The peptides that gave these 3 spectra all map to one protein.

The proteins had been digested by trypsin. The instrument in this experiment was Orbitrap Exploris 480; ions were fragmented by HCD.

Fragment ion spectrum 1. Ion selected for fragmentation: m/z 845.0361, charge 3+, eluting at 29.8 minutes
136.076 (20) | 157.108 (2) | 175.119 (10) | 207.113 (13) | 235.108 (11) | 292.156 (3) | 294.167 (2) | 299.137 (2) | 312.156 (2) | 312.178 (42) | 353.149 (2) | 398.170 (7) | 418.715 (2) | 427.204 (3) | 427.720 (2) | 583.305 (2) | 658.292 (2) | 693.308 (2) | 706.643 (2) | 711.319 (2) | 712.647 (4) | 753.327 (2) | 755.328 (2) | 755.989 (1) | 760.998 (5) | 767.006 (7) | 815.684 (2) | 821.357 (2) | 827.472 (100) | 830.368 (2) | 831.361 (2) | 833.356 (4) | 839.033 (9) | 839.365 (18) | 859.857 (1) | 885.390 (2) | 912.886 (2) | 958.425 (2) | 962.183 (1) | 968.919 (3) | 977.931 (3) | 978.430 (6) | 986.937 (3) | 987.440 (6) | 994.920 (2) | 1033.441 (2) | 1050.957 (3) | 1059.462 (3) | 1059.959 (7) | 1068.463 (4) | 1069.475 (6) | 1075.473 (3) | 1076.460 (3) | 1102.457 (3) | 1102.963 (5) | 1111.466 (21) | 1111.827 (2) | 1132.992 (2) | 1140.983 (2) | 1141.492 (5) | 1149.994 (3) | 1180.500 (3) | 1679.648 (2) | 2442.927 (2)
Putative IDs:
1. AYYYGQQHTGEEHDRDRDHR (0.99)
Annotated peaks: {"y1": 175.119, "y2": 312.178, "y3": 427.204, "y4": 583.305, "y4++": 292.156, "y6++": 427.720, "y11++": 711.319, "y13++": 830.368, "y15++": 958.425, "y16++": 986.937, "y17++": 1068.463, "y17+++": 712.647, "y18++": 1149.994, "y18+++": 767.006, "b2": 235.108, "b3": 398.170, "b18++": 1111.466, "y1-H2O": 157.108, "y2-H2O": 294.167, "y6-H2O++": 418.715, "y12-NH3++": 753.327, "y13-H2O++": 821.357, "y14-H2O++": 885.390, "y16-H2O++": 977.931, "y16-NH3++": 978.430, "y17-H2O++": 1059.462, "y17-NH3++": 1059.959, "y18-NH3++": 1141.492, "b18-H2O++": 1102.457, "a2": 207.113, "p-H2O+++": 839.033, "p-NH3+++": 839.365, "imm(Y)": 136.076, "y16++ isotope": 987.440, "b18-H2O++ isotope": 1102.963}

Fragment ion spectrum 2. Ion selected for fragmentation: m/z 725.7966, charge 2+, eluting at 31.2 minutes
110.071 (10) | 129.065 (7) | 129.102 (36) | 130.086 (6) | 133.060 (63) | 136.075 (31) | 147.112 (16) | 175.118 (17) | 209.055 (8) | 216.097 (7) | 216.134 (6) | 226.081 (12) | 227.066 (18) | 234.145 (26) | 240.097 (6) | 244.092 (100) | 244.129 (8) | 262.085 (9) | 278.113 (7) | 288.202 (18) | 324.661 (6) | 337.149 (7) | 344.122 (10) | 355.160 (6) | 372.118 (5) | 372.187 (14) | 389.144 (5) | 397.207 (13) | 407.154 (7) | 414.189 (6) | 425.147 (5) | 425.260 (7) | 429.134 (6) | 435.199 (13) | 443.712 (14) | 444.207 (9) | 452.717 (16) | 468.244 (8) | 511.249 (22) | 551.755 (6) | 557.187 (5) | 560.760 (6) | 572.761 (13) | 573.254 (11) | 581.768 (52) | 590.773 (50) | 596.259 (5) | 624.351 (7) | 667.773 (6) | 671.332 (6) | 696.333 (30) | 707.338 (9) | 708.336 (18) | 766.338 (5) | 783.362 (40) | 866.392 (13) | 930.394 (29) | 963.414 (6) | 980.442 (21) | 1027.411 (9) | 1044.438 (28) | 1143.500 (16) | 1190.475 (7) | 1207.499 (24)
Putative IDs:
1. DQYNM[Oxidation]SGQNYSK (0.99)
Annotated peaks: {"y1": 147.112, "y2": 234.145, "y3": 397.207, "y4": 511.249, "y6": 696.333, "y7": 783.362, "y8": 930.394, "y9": 1044.438, "y10": 1207.499, "b2": 244.092, "b3": 407.154, "y1-H2O": 129.102, "y1-NH3": 130.086, "y2-H2O": 216.134, "y7-NH3": 766.338, "y8-CH4SO": 866.392, "y9-CH4SO": 980.442, "y9-NH3": 1027.411, "y10-CH4SO": 1143.500, "y10-NH3": 1190.475, "b2-H2O": 226.081, "b2-NH3": 227.066, "b3-H2O": 389.144, "a2": 216.097, "internal-NM[Oxidation]": 262.085, "internal-YN": 278.113, "internal-YNM[Oxidation]": 425.147, "imm(Y)": 136.075}

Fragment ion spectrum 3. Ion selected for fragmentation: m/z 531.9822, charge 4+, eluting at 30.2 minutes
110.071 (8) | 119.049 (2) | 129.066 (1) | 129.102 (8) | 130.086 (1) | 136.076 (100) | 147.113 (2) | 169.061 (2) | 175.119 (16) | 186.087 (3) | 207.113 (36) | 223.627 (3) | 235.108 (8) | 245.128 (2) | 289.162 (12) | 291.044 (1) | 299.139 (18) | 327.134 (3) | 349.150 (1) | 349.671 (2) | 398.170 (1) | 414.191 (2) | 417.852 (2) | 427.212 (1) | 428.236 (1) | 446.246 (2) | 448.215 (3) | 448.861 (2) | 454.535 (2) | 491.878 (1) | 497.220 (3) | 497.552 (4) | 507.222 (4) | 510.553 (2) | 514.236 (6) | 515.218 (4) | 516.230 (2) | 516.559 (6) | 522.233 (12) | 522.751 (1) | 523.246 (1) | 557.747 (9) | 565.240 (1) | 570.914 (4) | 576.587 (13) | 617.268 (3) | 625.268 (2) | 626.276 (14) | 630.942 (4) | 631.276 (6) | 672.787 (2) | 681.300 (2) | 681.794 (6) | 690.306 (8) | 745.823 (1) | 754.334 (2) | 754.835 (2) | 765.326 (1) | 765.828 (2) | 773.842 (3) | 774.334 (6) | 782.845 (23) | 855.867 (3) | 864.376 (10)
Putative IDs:
1. AYYYGQQHTGEEHDRDR (0.99)
Annotated peaks: {"y1": 175.119, "y3": 446.246, "y3++": 223.627, "y5++": 349.671, "y6++": 414.191, "y8++": 507.222, "y9++": 557.747, "y10++": 626.276, "y10+++": 417.852, "y11++": 690.306, "y12++": 754.334, "y13++": 782.845, "y13+++": 522.233, "y14++": 864.376, "y14+++": 576.587, "y15+++": 630.942, "b2": 235.108, "b3": 398.170, "y3-H2O": 428.236, "y5-NH3": 681.300, "y10-H2O++": 617.268, "y11-NH3++": 681.794, "y12-NH3++": 745.823, "y13-H2O++": 773.842, "y13-NH3++": 774.334, "y14-NH3++": 855.867, "a2": 207.113, "internal-GQ": 186.087, "internal-YY-CO": 299.139, "internal-YY": 327.134, "internal-YGQ": 349.150, "imm(H)": 110.071, "imm(Y)": 136.076, "y15+++ isotope": 631.276, "y12++ isotope": 754.835}

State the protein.
Oleosin Bn-V (P29109, Brassica napus).

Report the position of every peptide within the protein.
DQYNMSGQNYSK (30-41), AYYYGQQHTGEEHDRDR (151-167), AYYYGQQHTGEEHDRDRDHR (151-170).

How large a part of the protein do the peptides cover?
Sequence coverage is 17% (32 of 183 residues).